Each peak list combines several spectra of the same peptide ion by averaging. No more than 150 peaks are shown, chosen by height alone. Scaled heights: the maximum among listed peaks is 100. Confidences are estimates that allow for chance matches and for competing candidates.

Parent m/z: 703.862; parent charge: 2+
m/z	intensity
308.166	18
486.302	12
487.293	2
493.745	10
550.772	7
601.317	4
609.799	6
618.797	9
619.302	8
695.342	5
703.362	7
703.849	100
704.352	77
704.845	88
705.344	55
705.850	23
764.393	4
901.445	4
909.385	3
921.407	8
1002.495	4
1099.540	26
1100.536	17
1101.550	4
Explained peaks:
- 486.302: y4
- 601.317: y5 +D
- 764.393: y6 +Y
- 901.445: y7 +H
- 1002.495: y8 +T
- 1099.540: y9 +P
- 618.797: y10++ +H
- 308.166: b3 +VAH
- 921.407: b8
- 609.799: y10-H2O++
- 695.342: parent-NH3++
- 703.849: parent++
- 619.302: y10++ 13C
- 704.352: parent++ 13C
- 704.845: parent++ 13C2
- 705.344: parent++ 13C3
- 1100.536: y9 13C
- 1101.550: y9 13C2
Best match: VAHPTHYDTPLR, probability 0.99
Elemental formula: C63H95N19O18 | Theoretical neutral mass: 1405.7102 Da | Residues the ladder does not order: V1-A2, T9-R12

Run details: Sample: Zea mays. The fragments were produced by CID.